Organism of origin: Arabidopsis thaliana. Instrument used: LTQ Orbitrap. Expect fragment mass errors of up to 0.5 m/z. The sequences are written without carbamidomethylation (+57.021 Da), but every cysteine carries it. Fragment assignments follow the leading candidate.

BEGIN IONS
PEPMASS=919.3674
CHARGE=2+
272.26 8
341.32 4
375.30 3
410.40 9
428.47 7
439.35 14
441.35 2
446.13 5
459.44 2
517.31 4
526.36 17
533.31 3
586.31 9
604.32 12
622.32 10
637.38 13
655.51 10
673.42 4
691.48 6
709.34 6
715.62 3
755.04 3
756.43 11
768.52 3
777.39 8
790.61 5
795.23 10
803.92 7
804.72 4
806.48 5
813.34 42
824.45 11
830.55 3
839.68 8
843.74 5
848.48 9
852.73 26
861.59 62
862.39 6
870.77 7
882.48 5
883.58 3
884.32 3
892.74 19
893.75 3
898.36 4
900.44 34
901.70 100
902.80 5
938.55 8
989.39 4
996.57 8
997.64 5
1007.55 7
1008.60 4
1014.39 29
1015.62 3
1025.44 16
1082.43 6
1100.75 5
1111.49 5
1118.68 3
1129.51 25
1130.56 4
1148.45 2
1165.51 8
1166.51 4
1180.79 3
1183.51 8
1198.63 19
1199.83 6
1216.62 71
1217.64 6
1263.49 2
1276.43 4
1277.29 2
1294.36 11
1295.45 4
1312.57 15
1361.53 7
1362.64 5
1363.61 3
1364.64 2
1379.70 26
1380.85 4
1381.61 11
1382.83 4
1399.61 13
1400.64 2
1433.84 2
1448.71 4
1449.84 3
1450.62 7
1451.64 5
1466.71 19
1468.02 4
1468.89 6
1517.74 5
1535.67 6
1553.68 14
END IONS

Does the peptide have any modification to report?
Yes; phosphorylation on S16.

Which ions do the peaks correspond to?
[(1216.62, "y11"), (813.34, "y7"), (900.44, "y8"), (1014.39, "y9"), (1379.70, "y12"), (1129.51, "y10"), (1198.63, "y11-H2O"), (1466.71, "y13"), (526.36, "y4"), (1025.44, "b11"), (1312.57, "b14"), (1553.68, "y14"), (439.35, "y3"), (1399.61, "b15"), (637.38, "y5-H2O"), (604.32, "b7-H2O"), (824.45, "b9"), (756.43, "y6"), (1381.61, "b15-H2O"), (622.32, "b7"), (655.51, "y5"), (848.48, "y16++"), (839.68, "y16-H2O++"), (1183.51, "b13"), (996.57, "y9-H2O"), (938.55, "b10"), (1165.51, "b13-H2O"), (272.26, "y2"), (428.47, "y4-H3PO4"), (1361.53, "y12-H2O"), (1007.55, "b11-H2O"), (1082.43, "b12"), (1217.64, "y11 isotope"), (1199.83, "y11-H2O isotope"), (691.48, "b8-H2O"), (709.34, "b8"), (1535.67, "y14-H2O"), (1111.49, "y10-H2O"), (882.48, "y8-H2O"), (997.64, "y9-H2O isotope"), (806.48, "b9-H2O"), (341.32, "y3-H3PO4"), (1448.71, "y13-H2O"), (1380.85, "y12 isotope"), (1130.56, "y10 isotope"), (715.62, "y7-H3PO4"), (1449.84, "y13-H2O isotope"), (883.58, "y8-H2O isotope"), (1118.68, "y11-H3PO4"), (441.35, "b6-H2O"), (1400.64, "b15 isotope"), (459.44, "b6")]

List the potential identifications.
1. AAAASSYSDNSGTESS(ph)PR (prob. 0.98)

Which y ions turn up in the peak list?
y2, y3, y4, y5, y6, y7, y8, y9, y10, y11, y12, y13, y14 and y16.

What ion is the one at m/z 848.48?
The peak at m/z 848.48 is y16++: the last 16 residues (AASSYSDNSGTESSPR), charge 2+.